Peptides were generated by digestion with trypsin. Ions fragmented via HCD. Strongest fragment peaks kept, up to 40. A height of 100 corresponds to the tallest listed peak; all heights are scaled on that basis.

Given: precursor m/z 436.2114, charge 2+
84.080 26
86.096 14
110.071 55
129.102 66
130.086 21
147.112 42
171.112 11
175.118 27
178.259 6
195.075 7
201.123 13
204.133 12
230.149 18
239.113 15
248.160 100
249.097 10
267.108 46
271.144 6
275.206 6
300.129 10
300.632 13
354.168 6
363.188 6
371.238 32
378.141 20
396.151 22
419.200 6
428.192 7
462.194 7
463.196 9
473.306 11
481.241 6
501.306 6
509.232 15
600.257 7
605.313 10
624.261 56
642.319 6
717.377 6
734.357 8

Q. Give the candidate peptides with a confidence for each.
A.
* HEEIDTK	99%

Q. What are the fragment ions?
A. 84.080 [Imm-K-NH3]; 86.096 [Imm-L/I]; 110.071 [Imm-H]; 129.102 [y1-H2O+]; 130.086 [y1-NH3+]; 147.112 [y1+]; 230.149 [y2-H2O+]; 239.113 [a2+]; 248.160 [y2+]; 249.097 [b2-H2O+]; 267.108 [b2+]; 363.188 [y3+]; 378.141 [b3-H2O+]; 396.151 [b3+]; 481.241 [a4+]; 509.232 [b4+]; 605.313 [y5+]; 624.261 [b5+]; 734.357 [y6+]

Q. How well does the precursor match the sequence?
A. -0.1 ppm, based on a calculated m/z of 436.2114.

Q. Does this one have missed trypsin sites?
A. None present.

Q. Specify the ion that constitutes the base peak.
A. m/z 248.160 = y2+; the last 2 residues (TK), charge 1+.

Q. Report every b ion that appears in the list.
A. b2, b3, b4 and b5.